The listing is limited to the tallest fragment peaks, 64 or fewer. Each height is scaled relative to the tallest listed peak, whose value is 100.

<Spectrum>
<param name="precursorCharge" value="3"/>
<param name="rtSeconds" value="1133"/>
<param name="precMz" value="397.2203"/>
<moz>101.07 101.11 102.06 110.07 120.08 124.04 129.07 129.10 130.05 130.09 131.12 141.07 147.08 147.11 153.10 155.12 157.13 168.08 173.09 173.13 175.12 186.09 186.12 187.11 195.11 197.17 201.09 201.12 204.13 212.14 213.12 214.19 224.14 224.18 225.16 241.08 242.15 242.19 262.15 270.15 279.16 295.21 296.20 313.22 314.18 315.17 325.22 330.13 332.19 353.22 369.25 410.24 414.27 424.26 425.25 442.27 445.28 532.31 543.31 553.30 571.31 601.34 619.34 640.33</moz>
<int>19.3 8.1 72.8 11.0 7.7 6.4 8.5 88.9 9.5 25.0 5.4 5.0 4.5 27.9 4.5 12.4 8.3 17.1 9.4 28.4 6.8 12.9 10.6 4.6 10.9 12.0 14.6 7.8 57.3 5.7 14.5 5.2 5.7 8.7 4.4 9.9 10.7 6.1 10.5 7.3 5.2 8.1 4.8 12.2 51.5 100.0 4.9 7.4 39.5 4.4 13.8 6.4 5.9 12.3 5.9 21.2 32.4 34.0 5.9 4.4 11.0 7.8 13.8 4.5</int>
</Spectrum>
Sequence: KLAEESSIQGK
Confidence in the match: 70%
Competing matches: KLAEESSLQGK, probability 25%
Leucine and isoleucine cannot be told apart here.
Measured neutral mass: 1188.639 Da
Explained peaks (first sequence):
101.07,Q immonium
101.11,a1
102.06,E immonium
129.10,y1-H2O
130.09,y1-NH3
147.11,y1
173.09,internal AE-CO
173.13,internal SI-CO
186.09,internal QG
186.12,y2-H2O
187.11,y2-NH3
201.09,internal AE
201.12,internal SI
204.13,y2
213.12,b4-NH3 2+
214.19,a2
224.18,b2-H2O
225.16,b2-NH3
242.15,internal IQ
242.19,b2
295.21,b3-H2O
296.20,b3-NH3
313.22,b3
314.18,y3-H2O
315.17,y3-NH3
330.13,internal AEE
332.19,y3
414.27,a4
424.26,b4-H2O
442.27,b4
445.28,y4
532.31,y5
543.31,a5
553.30,b5-H2O
571.31,b5
619.34,y6
640.33,b6-H2O

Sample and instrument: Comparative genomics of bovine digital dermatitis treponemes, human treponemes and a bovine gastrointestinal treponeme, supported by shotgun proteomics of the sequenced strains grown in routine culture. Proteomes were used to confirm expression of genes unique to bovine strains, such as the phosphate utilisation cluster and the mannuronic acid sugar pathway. Recorded for this sample: material: cell pellet. The enzyme used for digestion was trypsin. Data were collected on Q Exactive.